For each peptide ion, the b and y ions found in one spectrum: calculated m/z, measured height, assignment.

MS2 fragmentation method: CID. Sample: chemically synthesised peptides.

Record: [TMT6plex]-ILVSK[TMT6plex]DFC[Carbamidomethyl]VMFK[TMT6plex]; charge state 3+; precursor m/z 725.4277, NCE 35
1261.792 <20> [b7+] 1175.579 <50> [y7+]
1114.724 <40> [b6+] 1060.552 <310> [y6+]
999.697 <100> [b5+] 916.514 <799> [y11++]
913.484 <110> [y5+] 900.004 <100> [b11++]
859.972 <340> [y10++] 826.469 <190> [b10++]
810.438 <170> [y9++] 766.922 <80> [y8++]
760.949 <260> [b9++] 753.453 <130> [y4+]
711.415 <400> [b8++] 654.385 <250> [y3+]
642.439 <40> [b4+] 631.400 <170> [b7++]
557.865 <999> [b6++] 555.407 <80> [b3+]
523.344 <200> [y2+] 500.352 <60> [b5++]
457.245 <50> [y5++] 456.338 <140> [b2+]
377.230 <50> [y4++] 376.276 <170> [y1+]
343.254 <160> [b1+]

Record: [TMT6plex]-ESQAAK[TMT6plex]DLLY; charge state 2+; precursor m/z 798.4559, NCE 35
1237.699 <100> [y9+] 1188.662 <10> [b7+]
1150.667 <20> [y8+] 1022.608 <60> [y7+]
951.571 <90> [y6+] 880.534 <50> [y5+]
716.378 <140> [b5+] 707.919 <919> [b9++]
651.377 <719> [b8++] 645.341 <80> [b4+]
594.835 <999> [b7++] 574.303 <60> [b3+]
537.321 <110> [b6++] 523.276 <20> [y4+]
446.245 <30> [b2+] 359.213 <80> [b1+]

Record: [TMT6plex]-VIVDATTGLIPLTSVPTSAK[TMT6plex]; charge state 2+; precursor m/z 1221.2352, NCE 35
1901.079 <30> [y17+] 1786.052 <70> [y16+]
1715.015 <40> [y15+] 1710.025 <20> [b15+]
1613.968 <50> [y14+] 1523.925 <20> [b13+]
1512.920 <100> [y13+] 1455.898 <40> [y12+]
1422.877 <20> [b12+] 1342.814 <210> [y11+]
1229.730 <470> [y10+] 1132.677 <30> [y9+]
1099.656 <999> [b9+] 1019.593 <100> [y8+]
986.572 <270> [b8+] 929.551 <130> [b7+]
918.546 <90> [y7+] 893.530 <30> [y16++]
831.514 <60> [y6+] 828.503 <130> [b6+]
732.445 <669> [y5+] 728.453 <30> [y12++]
727.455 <120> [b5+] 656.418 <320> [b4+]
635.393 <10> [y4+] 541.391 <60> [b3+]
534.345 <50> [y3+] 447.313 <20> [y2+]
442.323 <60> [b2+] 376.276 <30> [y1+]

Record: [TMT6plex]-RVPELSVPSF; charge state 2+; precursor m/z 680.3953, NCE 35
1194.704 <10> [b9+] 1010.620 <999> [b7+]
911.551 <130> [b6+] 875.451 <20> [y8+]
824.519 <70> [b5+] 778.398 <40> [y7+]
711.435 <70> [b4+] 649.356 <80> [y6+]
597.856 <669> [b9++] 582.393 <100> [b3+]
554.340 <150> [b8++] 536.271 <20> [y5+]
505.813 <380> [b7++] 485.340 <50> [b2+]
456.279 <200> [b6++] 449.239 <20> [y4+]
412.763 <30> [b5++] 386.271 <40> [b1+]
350.171 <450> [y3+] 253.118 <80> [y2+]

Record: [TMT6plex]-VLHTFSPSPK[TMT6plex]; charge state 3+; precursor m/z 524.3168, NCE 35
914.530 <256> [b6+] 891.514 <115> [y6+]
827.498 <128> [b5+] 744.445 <525> [y5+]
680.429 <115> [b4+] 657.413 <999> [y4+]
621.856 <51> [y9++] 598.337 <141> [b9++]
579.382 <243> [b3+] 560.361 <218> [y3+]
549.811 <397> [b8++] 506.295 <346> [b7++]
496.784 <346> [y7++] 473.328 <884> [y2+]
457.768 <845> [b6++] 446.260 <102> [y6++]
442.323 <128> [b2+] 414.252 <423> [b5++]
376.276 <448> [y1+] 372.726 <320> [y5++]
340.718 <410> [b4++] 329.239 <692> [b1+]
290.194 <51> [b3++] 280.684 <77> [y3++]
237.168 <166> [y2++]

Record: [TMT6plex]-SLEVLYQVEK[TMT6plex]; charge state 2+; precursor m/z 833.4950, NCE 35
1349.788 <140> [y9+] 1290.714 <270> [b9+]
1236.704 <260> [y8+] 1161.672 <360> [b8+]
1107.661 <539> [y7+] 1062.603 <500> [b7+]
1008.593 <739> [y6+] 934.545 <549> [b6+]
895.509 <899> [y5+] 771.481 <999> [b5+]
732.445 <460> [y4+] 675.398 <80> [y9++]
658.397 <749> [b4+] 618.855 <70> [y8++]
604.387 <440> [y3+] 559.329 <889> [b3+]
554.334 <30> [y7++] 505.318 <420> [y2+]
448.258 <80> [y5++] 430.286 <160> [b2+]
376.276 <729> [y1+] 317.202 <120> [b1+]

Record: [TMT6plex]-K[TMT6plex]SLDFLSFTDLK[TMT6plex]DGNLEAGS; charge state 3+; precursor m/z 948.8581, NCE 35
1942.996 <30> [y16+] 1725.983 <10> [b11+]
1682.844 <30> [y14+] 1612.899 <40> [b10+]
1595.811 <30> [y13+] 1497.872 <20> [b9+]
1448.743 <50> [y12+] 1396.824 <20> [b8+]
1347.695 <61> [y11+] 1341.751 <40> [b18++]
1306.233 <101> [b17++] 1249.756 <50> [b7+]
1241.712 <151> [b16++] 1232.668 <141> [y10+]
1185.170 <172> [b15++] 1162.724 <81> [b6+]
1129.573 <40> [y19++] 1128.148 <91> [b14++]
1119.584 <111> [y9+] 1099.637 <514> [b13++]
1049.640 <40> [b5+] 1042.124 <999> [b12++]
972.002 <10> [y16++] 902.571 <141> [b4+]
898.467 <40> [y15++] 863.495 <212> [b11++]
841.925 <40> [y14++] 806.953 <766> [b10++]
798.409 <71> [y13++] 787.544 <50> [b3+]
762.326 <71> [y8+] 749.440 <91> [b9++]
724.875 <20> [y12++] 698.916 <141> [b8++]
674.460 <20> [b2+] 647.299 <30> [y7+]
625.381 <131> [b7++] 616.838 <202> [y10++]
590.278 <20> [y6+] 587.428 <61> [b1+]
581.865 <353> [b6++] 560.296 <20> [y9++]
525.323 <121> [b5++] 476.235 <10> [y5+]
451.789 <363> [b4++] 394.276 <20> [b3++]
363.151 <10> [y4+] 337.734 <10> [b2++]